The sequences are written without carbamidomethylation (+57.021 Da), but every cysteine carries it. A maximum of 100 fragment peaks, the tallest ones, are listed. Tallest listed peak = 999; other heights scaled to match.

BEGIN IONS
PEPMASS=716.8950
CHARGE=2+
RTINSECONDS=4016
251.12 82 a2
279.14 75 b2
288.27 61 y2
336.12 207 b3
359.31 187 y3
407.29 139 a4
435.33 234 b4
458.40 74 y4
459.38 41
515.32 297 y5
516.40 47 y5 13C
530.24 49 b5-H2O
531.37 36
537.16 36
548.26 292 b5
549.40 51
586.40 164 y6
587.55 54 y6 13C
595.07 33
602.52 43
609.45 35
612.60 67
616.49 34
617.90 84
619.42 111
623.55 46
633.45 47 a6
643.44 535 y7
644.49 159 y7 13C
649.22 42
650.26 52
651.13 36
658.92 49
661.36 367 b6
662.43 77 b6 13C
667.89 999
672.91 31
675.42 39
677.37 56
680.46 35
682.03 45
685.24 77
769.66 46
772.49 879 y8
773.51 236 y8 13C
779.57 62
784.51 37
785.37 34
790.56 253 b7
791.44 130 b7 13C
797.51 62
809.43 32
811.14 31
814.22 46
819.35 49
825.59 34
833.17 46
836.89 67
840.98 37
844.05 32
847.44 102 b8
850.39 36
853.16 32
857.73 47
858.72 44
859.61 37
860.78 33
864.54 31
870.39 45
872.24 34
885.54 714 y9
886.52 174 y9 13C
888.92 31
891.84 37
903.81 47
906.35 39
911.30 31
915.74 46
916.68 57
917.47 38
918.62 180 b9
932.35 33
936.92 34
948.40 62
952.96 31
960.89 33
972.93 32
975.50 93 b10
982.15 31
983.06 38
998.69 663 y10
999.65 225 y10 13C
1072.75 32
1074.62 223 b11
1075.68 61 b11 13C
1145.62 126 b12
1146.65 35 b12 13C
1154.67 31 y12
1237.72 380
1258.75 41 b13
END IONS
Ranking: {"DYGVLIEGAGVALR": 0.99}
PTMs: none
Elemental formula: C64H105N17O20
Theoretical neutral mass: 1431.7722 Da
Precursor mass error: +2.3 ppm
Backbone bonds with an ion: 12 of 13
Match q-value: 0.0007
From protein: thioredoxin-dependent peroxiredoxin (prx1, W8VZ53)
Precursor neutral mass: 1431.775 Da
Residues whose order the peaks leave open: D1-Y2

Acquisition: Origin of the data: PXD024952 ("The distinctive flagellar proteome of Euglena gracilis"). Source organism: Euglena gracilis. Proteomic study of the flagella and pellicle of the photosynthetic protist Euglena gracilis. Isolated flagellar and pellicle fractions were each compared with whole cell lysate, three replicates each, to find proteins enriched in each fraction. Proteins were cut into peptides with trypsin. Instrument used: LTQ Orbitrap Velos. Fragmentation used: CID. Fragments were measured at unit resolution, so match them within 0.5 m/z.